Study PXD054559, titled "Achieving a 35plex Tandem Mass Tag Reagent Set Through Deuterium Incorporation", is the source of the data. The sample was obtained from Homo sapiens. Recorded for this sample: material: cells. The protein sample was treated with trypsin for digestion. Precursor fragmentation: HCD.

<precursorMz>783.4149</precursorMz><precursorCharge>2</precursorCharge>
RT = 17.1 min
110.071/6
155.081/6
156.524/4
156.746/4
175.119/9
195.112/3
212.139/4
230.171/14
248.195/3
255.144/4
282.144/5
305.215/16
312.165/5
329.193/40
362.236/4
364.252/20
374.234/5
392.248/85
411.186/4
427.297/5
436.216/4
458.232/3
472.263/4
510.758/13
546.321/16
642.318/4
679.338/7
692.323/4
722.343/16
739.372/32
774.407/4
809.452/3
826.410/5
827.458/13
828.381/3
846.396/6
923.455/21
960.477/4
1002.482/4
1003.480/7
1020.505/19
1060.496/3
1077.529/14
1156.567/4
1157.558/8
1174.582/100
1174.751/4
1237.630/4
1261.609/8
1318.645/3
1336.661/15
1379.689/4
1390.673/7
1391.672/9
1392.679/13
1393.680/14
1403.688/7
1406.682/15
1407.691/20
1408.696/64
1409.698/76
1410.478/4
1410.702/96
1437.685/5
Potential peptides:
- (+304.21)-SPGPPSPPSEGPR	99%
Modified residues: a TMTpro tag on the N-terminus | Molecular formula: C62[13C]7H109N17[15N]2O22 | Monoisotopic mass: 1564.8170 Da | Bond coverage: 10 of 12 | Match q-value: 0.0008 | Protein match: Espin-like protein (ESPNL, Q6ZVH7) | Residues: 781-793 | Neutral mass: 1564.815 Da
Peaks accounted for: 155.081 -> int(PG) | 175.119 -> y1 | 195.112 -> int(PP) | 255.144 -> y2-17 | 282.144 -> int(PPS) | 305.215 -> intact tag | 312.165 -> y3-17 | 329.193 -> y3 | 364.252 -> a1 | 392.248 -> b1 | 411.186 -> int(PPSE) | 436.216 -> int(PGPPS) | 458.232 -> y4 | 510.758 -> y10^2 | 546.321 -> b3 | 642.318 -> y6 | 722.343 -> y7-17 | 739.372 -> y7 | 774.407 -> prec-18^2 | 809.452 -> b6-18 | 826.410 -> y8 | 827.458 -> b6 | 923.455 -> y9 | 1003.480 -> y10-17 | 1020.505 -> y10 | 1060.496 -> y11-17 | 1077.529 -> y11 | 1156.567 -> y12-18 | 1157.558 -> y12-17 | 1174.582 -> y12 | 1237.630 -> b10